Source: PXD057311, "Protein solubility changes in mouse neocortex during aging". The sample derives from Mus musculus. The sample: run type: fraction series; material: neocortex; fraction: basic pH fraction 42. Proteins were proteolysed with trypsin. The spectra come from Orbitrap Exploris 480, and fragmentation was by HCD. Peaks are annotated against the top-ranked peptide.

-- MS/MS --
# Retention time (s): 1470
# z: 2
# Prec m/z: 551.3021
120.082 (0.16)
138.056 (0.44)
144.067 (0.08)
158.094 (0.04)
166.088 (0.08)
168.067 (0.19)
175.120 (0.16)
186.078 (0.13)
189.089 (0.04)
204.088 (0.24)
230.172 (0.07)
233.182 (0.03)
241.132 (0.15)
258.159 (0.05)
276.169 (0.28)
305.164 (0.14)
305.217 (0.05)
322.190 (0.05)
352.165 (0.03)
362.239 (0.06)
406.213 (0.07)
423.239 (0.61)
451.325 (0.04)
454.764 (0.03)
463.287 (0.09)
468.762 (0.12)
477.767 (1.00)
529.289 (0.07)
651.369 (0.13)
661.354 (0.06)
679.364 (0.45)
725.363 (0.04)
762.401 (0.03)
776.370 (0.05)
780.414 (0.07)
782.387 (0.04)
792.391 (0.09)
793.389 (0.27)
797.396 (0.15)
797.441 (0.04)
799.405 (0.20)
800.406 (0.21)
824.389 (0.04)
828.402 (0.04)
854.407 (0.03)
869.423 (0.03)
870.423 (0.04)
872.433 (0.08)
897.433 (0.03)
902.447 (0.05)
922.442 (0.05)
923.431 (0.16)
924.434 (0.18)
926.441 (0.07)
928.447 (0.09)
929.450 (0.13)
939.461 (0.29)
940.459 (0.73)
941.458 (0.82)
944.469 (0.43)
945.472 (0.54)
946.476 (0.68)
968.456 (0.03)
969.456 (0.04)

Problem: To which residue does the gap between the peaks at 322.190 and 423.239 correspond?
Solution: The step is 101.049; threonine (T) has residue mass 101.048 and matches it.

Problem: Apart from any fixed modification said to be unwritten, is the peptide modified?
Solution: Yes. To be listed: a TMTpro tag on the N-terminus.

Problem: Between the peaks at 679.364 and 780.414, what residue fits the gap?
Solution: The residue mass of threonine (T) is 101.048, which matches the gap of 101.050.

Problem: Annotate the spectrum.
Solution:
120.082  imm(F)
166.088  y1
305.164  y2-NH3
305.217  whole tag
322.190  y2
362.239  b1
406.213  y3-NH3
423.239  y3
463.287  b2
468.762  b6++
651.369  a4
661.354  b4-H2O
679.364  b4
762.401  b5-H2O
780.414  b5

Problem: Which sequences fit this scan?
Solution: (tmtpro)-GTSETRF, secure

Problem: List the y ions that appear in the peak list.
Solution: y1, y2 and y3.

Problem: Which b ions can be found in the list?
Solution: b1, b2, b4, b5 and b6.

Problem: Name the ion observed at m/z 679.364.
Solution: m/z: 679.364 | Ion: b4 | Description: the first 4 residues (GTSE), charge 1+

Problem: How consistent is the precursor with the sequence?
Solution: Computed m/z 551.2966, giving +9.9 ppm error.